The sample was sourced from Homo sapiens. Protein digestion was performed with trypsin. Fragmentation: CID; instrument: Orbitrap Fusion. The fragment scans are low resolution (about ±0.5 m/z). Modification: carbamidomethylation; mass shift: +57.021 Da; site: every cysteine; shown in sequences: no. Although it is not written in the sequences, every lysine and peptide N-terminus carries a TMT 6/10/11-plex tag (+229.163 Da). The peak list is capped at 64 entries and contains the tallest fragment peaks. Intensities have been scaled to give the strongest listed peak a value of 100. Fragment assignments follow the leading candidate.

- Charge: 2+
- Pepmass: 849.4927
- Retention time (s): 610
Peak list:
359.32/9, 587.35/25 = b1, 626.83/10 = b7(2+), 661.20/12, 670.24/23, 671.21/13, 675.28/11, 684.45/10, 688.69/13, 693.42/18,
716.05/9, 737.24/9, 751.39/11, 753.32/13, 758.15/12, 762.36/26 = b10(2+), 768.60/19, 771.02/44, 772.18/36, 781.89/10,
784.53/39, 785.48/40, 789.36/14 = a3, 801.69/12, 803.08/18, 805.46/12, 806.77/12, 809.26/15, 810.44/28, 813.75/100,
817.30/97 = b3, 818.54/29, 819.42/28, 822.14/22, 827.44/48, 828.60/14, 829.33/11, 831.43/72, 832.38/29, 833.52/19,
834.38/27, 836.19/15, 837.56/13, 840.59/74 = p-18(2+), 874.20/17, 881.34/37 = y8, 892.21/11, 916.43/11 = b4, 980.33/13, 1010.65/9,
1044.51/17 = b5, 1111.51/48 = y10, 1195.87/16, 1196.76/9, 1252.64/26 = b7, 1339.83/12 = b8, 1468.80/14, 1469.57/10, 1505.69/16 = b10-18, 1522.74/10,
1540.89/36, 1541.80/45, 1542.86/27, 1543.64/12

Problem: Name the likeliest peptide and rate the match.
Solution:
1. KTEVQAHSPSR - confident, 98%

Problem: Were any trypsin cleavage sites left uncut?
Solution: The enzyme failed to cut after K1, giving a count of 1.

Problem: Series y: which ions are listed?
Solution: y8 and y10.

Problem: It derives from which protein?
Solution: Microtubule-associated protein 2 (MAP2, P11137), residues 1473 to 1483.